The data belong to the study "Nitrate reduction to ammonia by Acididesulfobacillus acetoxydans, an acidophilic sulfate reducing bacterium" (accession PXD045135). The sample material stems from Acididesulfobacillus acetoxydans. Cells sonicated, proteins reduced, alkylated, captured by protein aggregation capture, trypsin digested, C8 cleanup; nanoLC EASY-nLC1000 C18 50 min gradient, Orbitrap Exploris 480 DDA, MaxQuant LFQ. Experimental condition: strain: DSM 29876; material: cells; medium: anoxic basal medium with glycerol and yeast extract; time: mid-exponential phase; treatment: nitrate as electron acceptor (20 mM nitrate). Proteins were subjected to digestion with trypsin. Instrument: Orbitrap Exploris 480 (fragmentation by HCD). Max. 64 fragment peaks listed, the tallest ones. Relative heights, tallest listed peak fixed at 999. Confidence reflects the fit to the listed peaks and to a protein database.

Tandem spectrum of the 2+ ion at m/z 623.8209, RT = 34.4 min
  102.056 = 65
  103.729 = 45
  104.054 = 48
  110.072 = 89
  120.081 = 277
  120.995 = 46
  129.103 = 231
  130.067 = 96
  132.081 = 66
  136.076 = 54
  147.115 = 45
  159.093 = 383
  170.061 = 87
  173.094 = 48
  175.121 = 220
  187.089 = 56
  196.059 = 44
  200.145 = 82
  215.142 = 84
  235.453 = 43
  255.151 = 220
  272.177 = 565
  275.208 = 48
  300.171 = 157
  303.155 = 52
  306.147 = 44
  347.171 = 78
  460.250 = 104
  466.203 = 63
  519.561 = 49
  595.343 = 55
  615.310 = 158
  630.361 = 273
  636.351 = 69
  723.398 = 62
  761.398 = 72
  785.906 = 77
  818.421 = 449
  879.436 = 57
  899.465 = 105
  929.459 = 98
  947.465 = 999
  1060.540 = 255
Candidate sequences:
- WLEGMGLLGDR	99%
Mods: none
Molecular formula: C55H87N15O16S
Calculated mass: 1245.6176 Da
Matched intensity: 63%
Bond coverage: 8 of 10
Neutral mass: 1245.627 Da
Stretches of unproven order: G6-L7, G9-D10
Interpreted peaks:
ion	m/z
y9	947.465
a2	272.177
y8	818.421
immonium W	159.093
y6	630.361
y10	1060.540
y1	175.121
prec-NH3++	615.310
b2	300.171
y4	460.250
y9-H2O	929.459
y3	347.171
y7	761.398
immonium E	102.056
immonium M	104.054